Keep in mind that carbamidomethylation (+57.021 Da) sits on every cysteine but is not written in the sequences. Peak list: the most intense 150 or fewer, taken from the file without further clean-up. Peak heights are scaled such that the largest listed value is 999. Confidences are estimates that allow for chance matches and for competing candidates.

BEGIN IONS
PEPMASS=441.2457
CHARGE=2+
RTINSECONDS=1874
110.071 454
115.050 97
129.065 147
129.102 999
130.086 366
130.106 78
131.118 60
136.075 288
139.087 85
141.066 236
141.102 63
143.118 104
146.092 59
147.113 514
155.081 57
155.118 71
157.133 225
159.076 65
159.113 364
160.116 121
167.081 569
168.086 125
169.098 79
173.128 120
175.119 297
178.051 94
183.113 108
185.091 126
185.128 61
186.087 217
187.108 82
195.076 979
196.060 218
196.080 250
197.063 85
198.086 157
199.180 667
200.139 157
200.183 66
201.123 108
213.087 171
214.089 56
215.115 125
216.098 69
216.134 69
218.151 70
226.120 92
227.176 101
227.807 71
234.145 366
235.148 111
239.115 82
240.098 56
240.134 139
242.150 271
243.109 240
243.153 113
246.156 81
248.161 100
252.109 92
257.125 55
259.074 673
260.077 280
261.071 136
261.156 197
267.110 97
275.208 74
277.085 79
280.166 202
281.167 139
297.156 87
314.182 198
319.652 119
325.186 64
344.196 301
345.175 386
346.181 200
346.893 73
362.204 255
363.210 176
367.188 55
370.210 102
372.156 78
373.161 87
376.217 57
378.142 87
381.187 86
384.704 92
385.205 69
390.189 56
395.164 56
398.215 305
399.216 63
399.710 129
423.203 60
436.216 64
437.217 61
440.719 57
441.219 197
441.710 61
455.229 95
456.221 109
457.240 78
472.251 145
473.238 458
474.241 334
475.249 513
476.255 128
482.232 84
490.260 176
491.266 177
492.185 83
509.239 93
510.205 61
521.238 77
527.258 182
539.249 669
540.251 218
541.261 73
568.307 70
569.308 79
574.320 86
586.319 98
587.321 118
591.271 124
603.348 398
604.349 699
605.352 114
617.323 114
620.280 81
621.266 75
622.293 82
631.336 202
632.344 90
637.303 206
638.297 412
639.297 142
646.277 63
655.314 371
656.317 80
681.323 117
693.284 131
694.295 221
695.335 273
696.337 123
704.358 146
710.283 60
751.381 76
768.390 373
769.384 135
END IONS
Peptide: LLQEHNK 99%
PTMs: none; Elemental formula: C38H64N12O12; Monoisotopic mass: 880.4767 Da; Error: +0.2 ppm; Share of listed intensity explained: 19%; Bond coverage: 6 of 6; Source protein: Optineurin (Optn, Q8K3K8); Location: 399-405; Organism: Mus musculus; Observed mass: 880.477 Da; Residues the ladder does not order: none
Peak identities:
110.071,immonium H
129.102,y1-H2O
130.086,y1-NH3
130.106,y1-H2O isotope
147.113,y1
199.180,a2
200.183,a2 isotope
227.176,b2
261.156,y2
319.652,y5-NH3 2+
381.187,y3-NH3
384.704,y6 2+
385.205,y6 2+ isotope
398.215,y3
399.216,y3 isotope
527.258,y4
637.303,y5-H2O
655.314,y5
656.317,y5 isotope

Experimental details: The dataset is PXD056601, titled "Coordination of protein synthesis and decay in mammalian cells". Sample origin: Mus musculus. FASP digestion (TCEP reduction, iodoacetamide alkylation, trypsin/LysC), C18 StageTip desalting; nanoLC on 50 cm C18 column, 150 min gradient, Orbitrap Exploris 480, data-dependent HCD acquisition, label-free quantification. For digestion, trypsin was used. Spectra were acquired by HCD fragmentation; the instrument was Orbitrap Exploris 480.